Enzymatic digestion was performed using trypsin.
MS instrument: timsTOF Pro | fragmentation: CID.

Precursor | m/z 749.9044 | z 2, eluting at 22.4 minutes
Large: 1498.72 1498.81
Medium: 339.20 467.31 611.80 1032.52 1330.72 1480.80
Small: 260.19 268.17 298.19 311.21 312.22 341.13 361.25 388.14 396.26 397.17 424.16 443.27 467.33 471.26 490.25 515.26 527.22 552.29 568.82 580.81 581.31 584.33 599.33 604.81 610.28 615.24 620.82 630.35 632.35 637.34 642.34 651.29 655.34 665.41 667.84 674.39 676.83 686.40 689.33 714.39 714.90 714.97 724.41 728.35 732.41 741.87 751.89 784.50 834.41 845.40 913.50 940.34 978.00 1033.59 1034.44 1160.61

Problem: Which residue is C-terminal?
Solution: It is lysine (K).

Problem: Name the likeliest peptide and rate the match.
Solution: APAVKPTC(+57.02)PTDTLK
Assignment confidence: 99%

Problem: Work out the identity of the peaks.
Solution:
- 260.19: y2
- 361.25: y3
- 674.39: y6
- 834.41: y7
- 1032.52: y9
- 1160.61: y10
- 580.81: y10++
- 630.35: y11++
- 1330.72: y12
- 714.39: y13++
- 339.20: b4
- 467.31: b5
- 665.41: b7
- 611.80: b12-NH3++
- 667.84: b13-H2O++
- 311.21: a4
- 1498.81: precursor
- 268.17: PAV internal
- 714.90: y13++ 13C

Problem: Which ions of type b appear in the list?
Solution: b4, b5 and b7.

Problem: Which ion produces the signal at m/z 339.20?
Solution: m/z 339.20 is assigned as b4, that is, the first 4 residues (APAV), charge 1+.

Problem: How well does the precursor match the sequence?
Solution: Calc. m/z 749.9003, error +5.4 ppm.

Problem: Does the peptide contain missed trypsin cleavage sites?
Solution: No.